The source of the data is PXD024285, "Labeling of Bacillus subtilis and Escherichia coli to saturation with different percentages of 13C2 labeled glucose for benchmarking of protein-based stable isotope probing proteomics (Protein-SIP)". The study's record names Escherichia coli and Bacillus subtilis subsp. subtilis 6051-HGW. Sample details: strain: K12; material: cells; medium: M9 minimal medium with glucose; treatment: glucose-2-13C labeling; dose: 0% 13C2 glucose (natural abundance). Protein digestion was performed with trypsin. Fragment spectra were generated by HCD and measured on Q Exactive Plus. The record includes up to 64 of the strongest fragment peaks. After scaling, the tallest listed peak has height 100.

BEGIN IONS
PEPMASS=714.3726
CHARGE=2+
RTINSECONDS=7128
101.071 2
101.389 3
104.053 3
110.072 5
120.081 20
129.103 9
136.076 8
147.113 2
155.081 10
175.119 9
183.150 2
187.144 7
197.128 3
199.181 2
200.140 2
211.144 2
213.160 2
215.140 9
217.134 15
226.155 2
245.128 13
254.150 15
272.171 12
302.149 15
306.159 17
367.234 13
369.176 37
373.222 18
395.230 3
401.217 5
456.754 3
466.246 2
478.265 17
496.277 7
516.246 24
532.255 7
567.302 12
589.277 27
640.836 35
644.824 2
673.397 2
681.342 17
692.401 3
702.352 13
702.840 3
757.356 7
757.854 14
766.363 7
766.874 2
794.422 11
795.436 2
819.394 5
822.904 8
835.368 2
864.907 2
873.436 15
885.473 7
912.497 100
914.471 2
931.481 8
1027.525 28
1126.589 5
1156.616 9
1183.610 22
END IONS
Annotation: {"y1 +R": 175.119, "y2 +M": 306.159, "y4 +PE": 532.255, "y5 +G": 589.277, "y6 +L": 702.352, "y8 +PL": 912.497, "y8^2": 456.754, "y9 +D": 1027.525, "y10 +V": 1126.589, "y11 +G": 1183.610, "y12^2 +P": 640.836, "b2 +FP": 245.128, "b3 +G": 302.149, "b4 +V": 401.217, "b5 +D": 516.246, "a2": 217.134, "a4": 373.222, "int(PG)": 155.081, "int(PL-CO)": 183.150, "int(PL)": 211.144, "int(PGV)": 254.150, "int(PGVD)": 369.176, "imm M": 104.053, "imm F": 120.081}
Likeliest peptide: FPGVDPLLGPEMR
Reliability: 99%
Molecular formula: C65H102N16O18S
Matched intensity: 64%
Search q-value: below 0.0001
Source protein: Carbamoyl phosphate synthase large chain (carB, P63737)
Organism: Escherichia coli